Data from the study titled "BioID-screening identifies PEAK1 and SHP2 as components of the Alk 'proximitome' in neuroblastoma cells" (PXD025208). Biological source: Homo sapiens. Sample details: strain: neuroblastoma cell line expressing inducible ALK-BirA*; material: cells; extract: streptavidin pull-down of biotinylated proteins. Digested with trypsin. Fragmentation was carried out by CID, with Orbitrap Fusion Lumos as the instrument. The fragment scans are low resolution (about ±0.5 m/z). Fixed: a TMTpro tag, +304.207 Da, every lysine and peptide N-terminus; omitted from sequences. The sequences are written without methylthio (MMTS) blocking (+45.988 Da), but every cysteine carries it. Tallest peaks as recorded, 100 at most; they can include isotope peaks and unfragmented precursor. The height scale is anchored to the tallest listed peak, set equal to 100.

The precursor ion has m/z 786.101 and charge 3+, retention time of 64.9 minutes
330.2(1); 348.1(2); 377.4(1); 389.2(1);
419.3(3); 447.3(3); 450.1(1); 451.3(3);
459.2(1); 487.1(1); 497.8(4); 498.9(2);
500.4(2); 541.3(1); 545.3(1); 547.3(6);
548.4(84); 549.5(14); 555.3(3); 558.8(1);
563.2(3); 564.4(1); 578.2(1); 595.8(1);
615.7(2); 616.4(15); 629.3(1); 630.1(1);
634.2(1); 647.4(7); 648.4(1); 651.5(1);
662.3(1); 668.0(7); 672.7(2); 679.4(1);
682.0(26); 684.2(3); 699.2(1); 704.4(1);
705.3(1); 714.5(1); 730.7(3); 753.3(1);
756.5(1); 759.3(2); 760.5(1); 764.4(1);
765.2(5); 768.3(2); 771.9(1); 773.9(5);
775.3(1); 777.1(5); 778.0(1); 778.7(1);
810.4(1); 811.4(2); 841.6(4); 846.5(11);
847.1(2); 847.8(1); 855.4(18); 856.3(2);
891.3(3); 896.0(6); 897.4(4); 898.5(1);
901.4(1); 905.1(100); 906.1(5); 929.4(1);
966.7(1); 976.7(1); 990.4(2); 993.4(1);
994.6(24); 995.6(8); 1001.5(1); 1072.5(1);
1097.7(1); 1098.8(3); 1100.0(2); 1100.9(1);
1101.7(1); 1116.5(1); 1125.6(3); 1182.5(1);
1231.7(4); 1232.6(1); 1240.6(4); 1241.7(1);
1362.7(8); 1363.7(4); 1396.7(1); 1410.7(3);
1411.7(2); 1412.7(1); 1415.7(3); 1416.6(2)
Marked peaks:
* 451.3 = y1
* 497.8 = y6++
* 548.4 = y2
* 549.5 = y2 13C
* 555.3 = b2
* 563.2 = y7++
* 616.4 = b8++
* 647.4 = y3
* 648.4 = y3 13C
* 682.0 = b9++
* 773.9 = b11++
* 846.5 = b12-H2O++
* 855.4 = b12++
* 896.0 = b13-H2O++
* 897.4 = y5
* 898.5 = y5 13C
* 905.1 = b13++
* 994.6 = y6
* 995.6 = y6 13C
* 1125.6 = y7
* 1231.7 = b8
* 1232.6 = b8 13C
* 1240.6 = y8
* 1241.7 = y8 13C
* 1362.7 = b9
* 1363.7 = b9 13C
Rank 1: LHPTYTVDMPSYVPK (99%)
Modified residues: only the fixed ones
Molecular formula: C97[13C]14H172N20[15N]4O29S
Share of listed intensity explained: 74%
Bonds covered: 9 of 14
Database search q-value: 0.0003
Source protein: Chromodomain-helicase-DNA-binding protein 7 (CHD7, Q9P2D1)
Organism: Homo sapiens
Neutral mass: 2355.281 Da
Residues the ladder does not order: L1-H2, P3-V7